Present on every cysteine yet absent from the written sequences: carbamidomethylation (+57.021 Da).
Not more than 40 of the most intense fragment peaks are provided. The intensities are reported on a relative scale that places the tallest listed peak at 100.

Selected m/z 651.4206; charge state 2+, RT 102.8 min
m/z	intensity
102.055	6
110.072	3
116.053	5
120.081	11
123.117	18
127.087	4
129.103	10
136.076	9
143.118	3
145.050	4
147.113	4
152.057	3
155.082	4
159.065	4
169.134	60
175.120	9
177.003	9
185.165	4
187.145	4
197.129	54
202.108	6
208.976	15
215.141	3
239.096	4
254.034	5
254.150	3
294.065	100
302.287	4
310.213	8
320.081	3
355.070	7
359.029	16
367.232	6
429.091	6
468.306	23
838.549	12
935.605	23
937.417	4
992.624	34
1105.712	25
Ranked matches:
1) PVIGPPIVQLLR | 0.80
Neutral mass: 1300.827 Da
Ions assigned:
102.055	6	unknown
110.072	3	unknown
116.053	5	unknown
120.081	11	unknown
123.117	18	unknown
127.087	4	internal GP-CO
129.103	10	unknown
136.076	9	unknown
143.118	3	unknown
145.050	4	unknown
147.113	4	unknown
152.057	3	unknown
155.082	4	internal GP
159.065	4	unknown
169.134	60	a2
175.120	9	y1
177.003	9	unknown
185.165	4	unknown
187.145	4	unknown
197.129	54	b2
202.108	6	unknown
208.976	15	unknown
215.141	3	unknown
239.096	4	unknown
254.034	5	unknown
254.150	3	unknown
294.065	100	unknown
302.287	4	unknown
310.213	8	b3
320.081	3	unknown
355.070	7	unknown
359.029	16	unknown
367.232	6	b4
429.091	6	unknown
468.306	23	y8++
838.549	12	y7
935.605	23	y8
937.417	4	unknown
992.624	34	y9
1105.712	25	y10

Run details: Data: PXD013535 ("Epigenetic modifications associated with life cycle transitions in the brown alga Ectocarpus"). Material from Ectocarpus siliculosus was analysed. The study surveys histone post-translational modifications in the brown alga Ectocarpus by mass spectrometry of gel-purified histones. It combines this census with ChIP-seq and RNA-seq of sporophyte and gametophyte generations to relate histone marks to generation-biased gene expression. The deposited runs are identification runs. Experimental condition: strain: Ec32; material: histones from isolated nuclei; extract: acid-extracted histones, SDS-PAGE gel band, protease digest. Digestion of the proteins employed trypsin. The instrument was Q Exactive HF-X, and the fragmentation method was HCD.